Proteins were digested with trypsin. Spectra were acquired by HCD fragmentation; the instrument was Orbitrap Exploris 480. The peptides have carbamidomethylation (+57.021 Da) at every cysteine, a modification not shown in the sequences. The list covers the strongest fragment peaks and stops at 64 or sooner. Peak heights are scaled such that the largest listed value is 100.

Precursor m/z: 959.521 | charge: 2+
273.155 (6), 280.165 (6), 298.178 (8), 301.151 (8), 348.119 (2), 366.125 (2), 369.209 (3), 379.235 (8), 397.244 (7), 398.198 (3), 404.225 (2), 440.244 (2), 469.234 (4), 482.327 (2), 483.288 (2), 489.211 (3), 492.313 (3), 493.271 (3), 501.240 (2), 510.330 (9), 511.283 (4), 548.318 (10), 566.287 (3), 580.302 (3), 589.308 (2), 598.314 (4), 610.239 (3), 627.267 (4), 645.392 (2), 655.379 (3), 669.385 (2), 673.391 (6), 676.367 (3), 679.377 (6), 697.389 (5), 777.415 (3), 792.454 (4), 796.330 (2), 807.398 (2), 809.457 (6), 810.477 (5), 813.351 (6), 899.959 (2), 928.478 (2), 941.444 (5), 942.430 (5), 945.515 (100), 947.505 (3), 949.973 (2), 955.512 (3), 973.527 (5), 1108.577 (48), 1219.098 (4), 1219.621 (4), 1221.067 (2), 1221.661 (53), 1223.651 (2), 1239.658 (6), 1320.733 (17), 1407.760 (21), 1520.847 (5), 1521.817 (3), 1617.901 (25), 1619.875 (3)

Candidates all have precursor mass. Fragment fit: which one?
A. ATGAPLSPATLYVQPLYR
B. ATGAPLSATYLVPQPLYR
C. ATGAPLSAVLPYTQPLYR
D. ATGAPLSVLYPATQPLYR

D, peptide ATGAPLSVLYPATQPLYR. b and y ions that find a matching peak: 11 for A, 11 for B, 12 for C and 18 for D.

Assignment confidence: 0.99
Fragment assignments: [(945.515, "y8"), (1221.661, "y10"), (1108.577, "y9"), (1617.901, "y14"), (1407.760, "y12"), (1320.733, "y11"), (548.318, "y4"), (510.330, "int PLSVL"), (301.151, "b4"), (298.178, "int PLS"), (397.244, "int PLSV"), (679.377, "b8-H2O"), (673.391, "int PLSVLY"), (809.457, "y14++"), (273.155, "a4"), (280.165, "int PLS-H2O"), (1520.847, "y13"), (810.477, "b9"), (697.389, "b8"), (973.527, "b10"), (511.283, "b6"), (792.454, "b9-H2O"), (598.314, "b7"), (955.512, "b10-H2O"), (777.415, "y6"), (580.302, "b7-H2O"), (676.367, "y5"), (398.198, "b5"), (493.271, "b6-H2O"), (483.288, "a6"), (928.478, "y8-NH3")]